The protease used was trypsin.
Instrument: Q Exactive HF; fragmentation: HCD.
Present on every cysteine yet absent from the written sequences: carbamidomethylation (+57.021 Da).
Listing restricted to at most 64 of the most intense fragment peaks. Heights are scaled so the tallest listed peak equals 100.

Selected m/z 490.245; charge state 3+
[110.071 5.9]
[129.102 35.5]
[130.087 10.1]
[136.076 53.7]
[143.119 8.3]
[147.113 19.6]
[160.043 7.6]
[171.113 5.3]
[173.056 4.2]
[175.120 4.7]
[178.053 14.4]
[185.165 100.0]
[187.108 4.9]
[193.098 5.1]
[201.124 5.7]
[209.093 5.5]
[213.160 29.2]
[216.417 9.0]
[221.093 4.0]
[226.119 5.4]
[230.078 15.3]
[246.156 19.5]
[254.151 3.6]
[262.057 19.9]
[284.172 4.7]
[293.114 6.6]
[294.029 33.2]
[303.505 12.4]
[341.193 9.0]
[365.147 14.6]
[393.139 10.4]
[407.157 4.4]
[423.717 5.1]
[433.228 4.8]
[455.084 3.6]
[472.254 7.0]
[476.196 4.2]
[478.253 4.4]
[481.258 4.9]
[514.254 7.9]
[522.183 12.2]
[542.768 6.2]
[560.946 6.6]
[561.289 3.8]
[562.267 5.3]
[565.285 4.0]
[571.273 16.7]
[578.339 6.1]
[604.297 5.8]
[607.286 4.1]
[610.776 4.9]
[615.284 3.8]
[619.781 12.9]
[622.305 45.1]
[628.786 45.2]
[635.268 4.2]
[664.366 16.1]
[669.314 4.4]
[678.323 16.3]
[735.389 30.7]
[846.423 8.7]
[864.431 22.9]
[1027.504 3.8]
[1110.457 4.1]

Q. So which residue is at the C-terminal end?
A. Lysine, written K.

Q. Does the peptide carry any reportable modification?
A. No, none to report.

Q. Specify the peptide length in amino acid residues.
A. 14 residues long.

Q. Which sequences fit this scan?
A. IVDGGYEIGSHGHK
ID confidence: 99%

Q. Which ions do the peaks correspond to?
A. 110.071 -> immonium H | 129.102 -> y1-H2O | 130.087 -> y1-NH3 | 136.076 -> immonium Y | 143.119 -> internal IG-CO | 147.113 -> y1 | 171.113 -> internal IG | 173.056 -> internal DG | 185.165 -> a2 | 193.098 -> internal GY-CO | 213.160 -> b2 | 221.093 -> internal GY | 230.078 -> internal DGG | 284.172 -> y2 | 293.114 -> internal YE | 341.193 -> y3 | 393.139 -> internal DGGY | 407.157 -> internal GGYE | 423.717 -> y8-H2O++ | 478.253 -> y4 | 514.254 -> y9++ | 542.768 -> y10++ | 562.267 -> y11-H2O++ | 565.285 -> y5 | 571.273 -> y11++ | 604.297 -> y6-H2O | 619.781 -> y12-H2O++ | 622.305 -> y6 | 628.786 -> y12++ | 669.314 -> y13-H2O++ | 678.323 -> y13++ | 735.389 -> y7 | 846.423 -> y8-H2O | 864.431 -> y8 | 1027.504 -> y9

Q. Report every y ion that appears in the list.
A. y1, y2, y3, y4, y5, y6, y7, y8, y9, y10, y11, y12 and y13.

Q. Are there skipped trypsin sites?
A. There are none.